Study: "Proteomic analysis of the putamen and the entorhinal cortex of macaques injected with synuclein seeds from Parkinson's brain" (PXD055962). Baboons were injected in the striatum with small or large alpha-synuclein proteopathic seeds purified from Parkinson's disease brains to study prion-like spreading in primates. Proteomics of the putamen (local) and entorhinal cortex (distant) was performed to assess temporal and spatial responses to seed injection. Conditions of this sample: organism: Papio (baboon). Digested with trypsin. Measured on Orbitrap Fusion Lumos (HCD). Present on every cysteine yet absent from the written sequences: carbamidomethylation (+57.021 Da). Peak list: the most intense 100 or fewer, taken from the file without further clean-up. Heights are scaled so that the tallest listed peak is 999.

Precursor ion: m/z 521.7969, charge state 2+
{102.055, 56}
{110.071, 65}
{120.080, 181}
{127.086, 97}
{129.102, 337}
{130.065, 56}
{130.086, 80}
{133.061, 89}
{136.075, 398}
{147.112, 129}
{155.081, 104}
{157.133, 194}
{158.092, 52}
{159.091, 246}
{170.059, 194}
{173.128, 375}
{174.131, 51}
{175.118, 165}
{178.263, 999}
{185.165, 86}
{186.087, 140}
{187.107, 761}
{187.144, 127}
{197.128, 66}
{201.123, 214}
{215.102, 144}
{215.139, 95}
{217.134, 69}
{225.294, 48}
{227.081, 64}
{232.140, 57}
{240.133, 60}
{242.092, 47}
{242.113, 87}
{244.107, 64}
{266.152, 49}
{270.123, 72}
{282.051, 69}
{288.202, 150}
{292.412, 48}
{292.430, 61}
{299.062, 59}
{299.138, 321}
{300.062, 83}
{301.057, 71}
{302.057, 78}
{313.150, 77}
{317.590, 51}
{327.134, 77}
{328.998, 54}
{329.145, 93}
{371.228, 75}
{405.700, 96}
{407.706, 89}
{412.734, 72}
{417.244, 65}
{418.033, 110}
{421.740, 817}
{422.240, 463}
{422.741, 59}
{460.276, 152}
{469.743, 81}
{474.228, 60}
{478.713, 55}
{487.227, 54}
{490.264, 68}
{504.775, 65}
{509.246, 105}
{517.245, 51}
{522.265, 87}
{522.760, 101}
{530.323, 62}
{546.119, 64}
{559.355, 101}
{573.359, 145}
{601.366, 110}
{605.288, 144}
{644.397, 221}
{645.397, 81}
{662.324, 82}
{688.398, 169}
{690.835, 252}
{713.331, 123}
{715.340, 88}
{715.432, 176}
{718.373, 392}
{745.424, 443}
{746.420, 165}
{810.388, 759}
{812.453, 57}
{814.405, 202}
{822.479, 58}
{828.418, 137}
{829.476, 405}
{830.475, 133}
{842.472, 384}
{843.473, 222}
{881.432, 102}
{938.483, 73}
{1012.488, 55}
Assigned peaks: 102.055 (immonium E); 158.092 (y1-17); 173.128 (a2); 174.131 (a2 M+1); 175.118 (y1); 201.123 (b2); 242.113 (int. PGS); 288.202 (y2); 313.150 (int. PGSA); 412.734 (y8-18^2); 417.244 (y3); 421.740 (y8^2); 422.240 (y8^2 M+1); 422.741 (y8^2 M+2); 601.366 (y5); 688.398 (y6); 745.424 (y7); 842.472 (y8); 843.473 (y8 M+1)
Top hit: SLPGSALELR, 99%
PTMs: none
Monoisotopic mass: 1041.5819 Da
Share of listed intensity explained: 26%
Bond coverage: 7 of 9
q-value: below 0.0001
From protein: PTPRF interacting protein alpha 3 (PPFIA3, A0A0A0MW11)
Protein positions: 508-517